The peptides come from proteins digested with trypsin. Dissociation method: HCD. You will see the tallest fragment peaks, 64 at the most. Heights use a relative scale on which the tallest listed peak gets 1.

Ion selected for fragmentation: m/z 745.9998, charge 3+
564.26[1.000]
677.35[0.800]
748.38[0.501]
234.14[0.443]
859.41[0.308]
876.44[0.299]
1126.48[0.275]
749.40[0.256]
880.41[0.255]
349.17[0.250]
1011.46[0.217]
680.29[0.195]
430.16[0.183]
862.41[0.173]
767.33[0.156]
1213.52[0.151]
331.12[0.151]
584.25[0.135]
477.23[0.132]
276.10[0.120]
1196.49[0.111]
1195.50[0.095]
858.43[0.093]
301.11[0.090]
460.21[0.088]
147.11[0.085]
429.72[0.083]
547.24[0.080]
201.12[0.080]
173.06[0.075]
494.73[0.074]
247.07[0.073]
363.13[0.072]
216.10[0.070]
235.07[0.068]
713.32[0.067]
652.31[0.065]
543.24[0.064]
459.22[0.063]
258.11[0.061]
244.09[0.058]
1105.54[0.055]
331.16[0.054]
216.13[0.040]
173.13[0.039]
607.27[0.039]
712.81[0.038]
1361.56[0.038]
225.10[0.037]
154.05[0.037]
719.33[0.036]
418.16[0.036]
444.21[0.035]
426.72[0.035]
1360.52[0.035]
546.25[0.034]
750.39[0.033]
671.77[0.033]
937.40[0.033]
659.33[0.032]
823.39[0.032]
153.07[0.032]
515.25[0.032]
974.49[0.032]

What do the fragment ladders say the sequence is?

The precursor appears at m/z 745.9998 with charge 3+; its neutral mass is 2234.978 Da.

y series (read from the C-terminus; start 19.018, water plus a proton):
y1 147.11: +128.09 = K
y2 234.14: +87.03 = S
y3 349.17: +115.03 = D
y4 477.23: +128.06 = Q
y5 564.26: +87.03 = S
y6 677.35: +113.09 = L/I
y7 748.38: +71.03 = A
y8 876.44: +128.06 = Q
Remaining mass between the last y ion and MH+: 1359.54 = a gap, left open

Here is the b series, read from the N-terminus and starting from a proton (1.007):
b2 173.06: +172.05 = a gap that may be D + G (this step gives no order)
b3 301.11: +128.05 = Q
b4 430.16: +129.05 = E
b5 543.24: +113.08 = L/I
b6 680.29: +137.05 = H
b7 767.33: +87.04 = S
b8 880.41: +113.08 = L/I
b9 1011.46: +131.05 = M
b10 1126.48: +115.02 = D
b11 1213.52: +87.04 = S

b 1213.52 plus y 876.44 differs from the neutral mass plus two protons by 147.03 = M(+15.99)

The steps fix {172.05}QELHSLMDSM(ox)QALSQDSK, where a mass stands for residues that they leave open. Leu and Ile weigh the same, so both are written L.

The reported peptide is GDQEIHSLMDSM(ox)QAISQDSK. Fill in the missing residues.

- GD: calculated 172.048, observed 172.05
The whole peptide comes to 2234.978 Da, against 2234.978 measured.

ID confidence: 99%
Peaks accounted for:
y1 147.11
b2 173.06
internal SL-CO 173.13
internal SL 201.12
internal SQ 216.10
y2-H2O 216.13
internal HS 225.10
y2 234.14
internal SM(ox) 235.07
internal DQ 244.09
internal MD 247.07
internal QE 258.11
internal M(ox)Q 276.10
b3 301.11
internal SQD 331.12
y3-H2O 331.16
y3 349.17
internal SM(ox)Q 363.13
internal SQDS 418.16
y8-H2O++ 429.72
b4 430.16
internal ISQD 444.21
y4-H2O 459.22
y4-NH3 460.21
y4 477.23
a5 515.25
b5 543.24
y5-H2O 546.25
y5 564.26
a6 652.31
y6-H2O 659.33
b12-H2O++ 671.77
y6 677.35
b6 680.29
y7 748.38
b7 767.33
y8-H2O 858.43
y8-NH3 859.41
b8-H2O 862.41
y8 876.44
b8 880.41
b9 1011.46
b10 1126.48
b11-H2O 1195.50
b11-NH3 1196.49
b11 1213.52